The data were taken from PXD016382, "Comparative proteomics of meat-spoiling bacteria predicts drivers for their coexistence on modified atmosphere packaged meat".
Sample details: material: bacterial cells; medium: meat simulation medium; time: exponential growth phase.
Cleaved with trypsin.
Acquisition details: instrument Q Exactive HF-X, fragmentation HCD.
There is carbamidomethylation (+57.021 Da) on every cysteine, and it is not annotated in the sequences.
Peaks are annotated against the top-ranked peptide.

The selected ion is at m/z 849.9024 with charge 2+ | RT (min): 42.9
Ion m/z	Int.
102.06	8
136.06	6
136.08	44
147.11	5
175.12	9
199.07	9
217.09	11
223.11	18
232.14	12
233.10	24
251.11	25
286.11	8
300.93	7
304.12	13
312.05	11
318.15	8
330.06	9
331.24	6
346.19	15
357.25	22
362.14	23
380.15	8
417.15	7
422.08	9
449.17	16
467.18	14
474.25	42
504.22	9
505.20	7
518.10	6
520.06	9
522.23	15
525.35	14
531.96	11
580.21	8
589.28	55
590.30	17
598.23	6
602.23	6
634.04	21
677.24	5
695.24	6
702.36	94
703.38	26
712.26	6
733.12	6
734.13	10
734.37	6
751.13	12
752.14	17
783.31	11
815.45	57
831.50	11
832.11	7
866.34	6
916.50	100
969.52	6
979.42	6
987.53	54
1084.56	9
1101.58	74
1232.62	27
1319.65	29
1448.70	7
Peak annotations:
  102.06 imm E
  136.08 imm Y
  175.12 y1
  199.07 internal SE-H2O
  217.09 internal SE
  223.11 a2
  232.14 y2
  233.10 b2-H2O
  251.11 b2
  286.11 internal SES-H2O
  304.12 internal SES
  346.19 y3
  362.14 b3-H2O
  380.15 b3
  449.17 b4-H2O
  467.18 b4
  474.25 y4
  580.21 b5-H2O
  589.28 y5
  598.23 b5
  695.24 b6-NH3
  702.36 y6
  783.31 b7
  815.45 y7
  866.34 b8-H2O
  916.50 y8
  969.52 y9-H2O
  987.53 y9
  1084.56 y10-NH3
  1101.58 y10
  1232.62 y11
  1319.65 y12
  1448.70 y13
Candidate sequences:
  YSESMNATILDQNGR 0.99
Molecular formula: C69H111N21O27S | Error: +13.1 ppm | Cleavages seen: 13 of 14 | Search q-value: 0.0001 | Measured neutral mass: 1697.790 Da | Stretches of unproven order: Y1-S2